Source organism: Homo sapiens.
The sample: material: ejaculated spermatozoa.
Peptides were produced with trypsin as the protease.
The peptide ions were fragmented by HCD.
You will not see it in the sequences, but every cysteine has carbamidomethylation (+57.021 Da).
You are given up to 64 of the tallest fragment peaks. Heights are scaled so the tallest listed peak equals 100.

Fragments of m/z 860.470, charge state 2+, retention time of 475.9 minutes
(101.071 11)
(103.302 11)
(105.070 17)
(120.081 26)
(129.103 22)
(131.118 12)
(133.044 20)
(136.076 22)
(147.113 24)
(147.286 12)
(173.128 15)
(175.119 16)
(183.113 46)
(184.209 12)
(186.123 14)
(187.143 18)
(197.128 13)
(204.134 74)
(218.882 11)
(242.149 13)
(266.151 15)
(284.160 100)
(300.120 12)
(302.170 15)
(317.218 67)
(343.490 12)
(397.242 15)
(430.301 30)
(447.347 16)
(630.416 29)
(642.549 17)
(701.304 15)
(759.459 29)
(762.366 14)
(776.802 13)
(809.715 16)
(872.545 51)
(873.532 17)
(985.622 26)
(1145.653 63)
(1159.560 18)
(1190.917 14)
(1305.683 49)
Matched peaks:
y1 +K	147.113
y2 +G	204.134
y3 +L	317.218
y4 +I	430.301
y6 +SL	630.416
y7 +E	759.459
y8 +L	872.545
y9 +L	985.622
y10 +C	1145.653
y11 +C	1305.683
b3 +VTT	302.170
y1-H2O	129.103
y2-H2O	186.123
b2-H2O	183.113
b3-H2O	284.160
b4-H2O	397.242
b10-H2O	1159.560
a2	173.128
imm. C(cam)	133.044
Sequences that fit:
1. VTTLCCLLESLILGK | firm
PTMs: only the fixed ones
Monoisotopic mass: 1718.9311 Da
Protein: Dynein axonemal heavy chain 6 (DNAH6, Q9C0G6)
Residues: 1959-1973
Organism: Homo sapiens
Measured neutral mass: 1718.925 Da
Stretches of unproven order: V1-T3, S10-L11